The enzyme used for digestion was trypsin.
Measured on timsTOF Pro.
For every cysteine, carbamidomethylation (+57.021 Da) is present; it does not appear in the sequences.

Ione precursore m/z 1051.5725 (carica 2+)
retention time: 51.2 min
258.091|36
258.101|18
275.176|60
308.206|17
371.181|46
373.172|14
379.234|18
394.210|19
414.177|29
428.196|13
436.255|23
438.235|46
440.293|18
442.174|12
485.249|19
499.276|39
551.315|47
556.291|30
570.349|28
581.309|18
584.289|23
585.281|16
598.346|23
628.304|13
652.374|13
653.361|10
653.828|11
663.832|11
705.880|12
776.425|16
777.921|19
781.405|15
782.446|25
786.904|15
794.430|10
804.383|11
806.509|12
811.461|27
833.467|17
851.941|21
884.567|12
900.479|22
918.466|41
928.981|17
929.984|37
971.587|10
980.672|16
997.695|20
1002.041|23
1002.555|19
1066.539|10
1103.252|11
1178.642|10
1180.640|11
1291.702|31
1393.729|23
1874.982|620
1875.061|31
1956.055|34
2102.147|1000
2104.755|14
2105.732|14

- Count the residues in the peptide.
  Its length is 18 residues.

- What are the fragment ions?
  275.176 (y2), 438.235 (y3), 551.315 (y4), 652.374 (y5), 781.405 (y6), 918.466 (y7), 1178.642 (y9), 1291.702 (y10), 1874.982 (y16), 1002.041 (y17^2), 485.249 (b4), 598.346 (b5), 811.461 (b8), 776.425 (b14^2), 1956.055 (b17), 928.981 (y16-H2O^2), 581.309 (b5-NH3), 794.430 (b8-NH3), 2102.147 (p), 414.177 (internal FHE), 428.196 (internal PCIG), 584.289 (internal PCIGGV)

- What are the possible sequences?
  VKPCIGGVILFHETLYQK, 99%

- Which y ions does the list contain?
  y2, y3, y4, y5, y6, y7, y9, y10, y16 and y17.

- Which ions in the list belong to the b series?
  b4, b5, b8, b14 and b17.

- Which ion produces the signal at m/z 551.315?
  Identity of m/z 551.315: y4 - the last 4 residues (LYQK), charge 1+.

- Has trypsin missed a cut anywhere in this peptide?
  Count: 0.